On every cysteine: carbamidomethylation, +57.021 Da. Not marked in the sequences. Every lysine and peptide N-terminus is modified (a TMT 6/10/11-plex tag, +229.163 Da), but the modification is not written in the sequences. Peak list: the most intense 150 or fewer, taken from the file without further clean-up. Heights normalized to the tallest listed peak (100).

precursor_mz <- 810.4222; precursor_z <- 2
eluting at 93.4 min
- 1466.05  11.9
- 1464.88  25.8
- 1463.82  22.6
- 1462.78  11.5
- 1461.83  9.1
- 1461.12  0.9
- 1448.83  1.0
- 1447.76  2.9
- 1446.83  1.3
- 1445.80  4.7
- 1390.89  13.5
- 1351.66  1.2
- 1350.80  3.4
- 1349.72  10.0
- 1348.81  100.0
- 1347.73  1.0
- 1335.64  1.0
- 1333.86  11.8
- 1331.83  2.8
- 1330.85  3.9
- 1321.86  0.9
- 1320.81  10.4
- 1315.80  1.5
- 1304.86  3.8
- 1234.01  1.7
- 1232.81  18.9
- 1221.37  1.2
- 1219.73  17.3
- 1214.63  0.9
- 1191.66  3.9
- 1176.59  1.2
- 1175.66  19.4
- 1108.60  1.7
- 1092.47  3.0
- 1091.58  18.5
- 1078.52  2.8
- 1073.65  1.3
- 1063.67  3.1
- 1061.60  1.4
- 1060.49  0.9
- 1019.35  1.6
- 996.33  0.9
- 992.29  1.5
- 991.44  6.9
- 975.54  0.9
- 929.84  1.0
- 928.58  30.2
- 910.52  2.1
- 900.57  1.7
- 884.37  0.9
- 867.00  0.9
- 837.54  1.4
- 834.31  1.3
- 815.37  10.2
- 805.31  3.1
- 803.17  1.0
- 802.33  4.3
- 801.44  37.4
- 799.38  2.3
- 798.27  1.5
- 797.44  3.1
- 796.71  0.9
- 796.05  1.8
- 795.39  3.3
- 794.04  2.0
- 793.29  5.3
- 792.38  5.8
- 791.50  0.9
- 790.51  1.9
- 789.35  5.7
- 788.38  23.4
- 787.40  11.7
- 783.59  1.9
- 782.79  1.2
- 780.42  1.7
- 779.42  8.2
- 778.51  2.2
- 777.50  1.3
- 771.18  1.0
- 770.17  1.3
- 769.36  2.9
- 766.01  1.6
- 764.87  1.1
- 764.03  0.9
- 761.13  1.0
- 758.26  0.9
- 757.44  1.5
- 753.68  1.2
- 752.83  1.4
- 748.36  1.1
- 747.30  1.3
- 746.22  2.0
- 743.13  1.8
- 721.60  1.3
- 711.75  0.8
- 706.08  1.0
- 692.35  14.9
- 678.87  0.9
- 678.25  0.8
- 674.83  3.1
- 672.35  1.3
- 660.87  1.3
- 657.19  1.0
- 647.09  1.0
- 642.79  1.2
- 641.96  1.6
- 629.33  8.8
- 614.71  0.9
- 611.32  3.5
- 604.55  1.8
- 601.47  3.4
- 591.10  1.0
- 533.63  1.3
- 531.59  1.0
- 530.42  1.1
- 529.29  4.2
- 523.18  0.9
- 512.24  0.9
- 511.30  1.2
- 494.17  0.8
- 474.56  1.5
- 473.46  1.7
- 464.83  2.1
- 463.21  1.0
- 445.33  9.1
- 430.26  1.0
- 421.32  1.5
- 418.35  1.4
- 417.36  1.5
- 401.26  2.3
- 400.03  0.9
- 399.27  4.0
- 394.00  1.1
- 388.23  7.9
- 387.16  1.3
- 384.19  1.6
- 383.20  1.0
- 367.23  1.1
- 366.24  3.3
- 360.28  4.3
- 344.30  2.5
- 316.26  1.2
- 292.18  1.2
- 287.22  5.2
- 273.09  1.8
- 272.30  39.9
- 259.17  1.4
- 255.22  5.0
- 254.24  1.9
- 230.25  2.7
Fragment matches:
y2: 272.30
y3: 401.26
y4: 529.29
y5: 692.35
y6: 805.31
y7: 991.44
y8: 1078.52
y9: 1175.66
y10: 1232.81
y11: 1333.86
b1: 287.22
b2: 388.23
b3: 445.33
b5: 629.33
b6: 815.37
b7: 928.58
b8: 1091.58
b9: 1219.73
b10: 1348.81
b11: 1445.80
y2-NH3: 255.22
y6-NH3: 788.38
b5-H2O: 611.32
b6-H2O: 797.44
b7-H2O: 910.52
b10-H2O: 1330.85
a2: 360.28
a5: 601.47
a8: 1063.67
a9: 1191.66
a10: 1320.81
y6-H2O or a6: 787.40
parent-H2O²⁺: 801.44
y4 isotope: 530.42
y6-NH3 isotope: 789.35
b6-H2O isotope: 798.27
y7 isotope: 992.29
b8 isotope: 1092.47
y9 isotope: 1176.59
y10 isotope: 1234.01
b10 isotope: 1349.72
b11 isotope: 1446.83
Best match: GTGPSWLYQEPR - 0.99
Formula: C71[13C]4H111N18[15N]O21 | Mass error: -0.5 ppm | Matched intensity: 64% | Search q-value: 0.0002 | Source protein: CNH domain-containing protein (PAPYR_4452, A0ABQ8UPQ9) | Position in protein: 441-452 | Species: Paratrimastix pyriformis | Neutral mass: 1618.830 Da

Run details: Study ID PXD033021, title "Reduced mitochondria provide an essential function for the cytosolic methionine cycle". Sample source (organism): Paratrimastix pyriformis. Experimental condition: material: cells; tmt channels: differential centrifugation subcellular fractions (LOPIT). Cleavage enzyme: trypsin. The spectra come from Orbitrap Fusion, and fragmentation was by CID. Fragment m/z values are accurate only to about 0.5.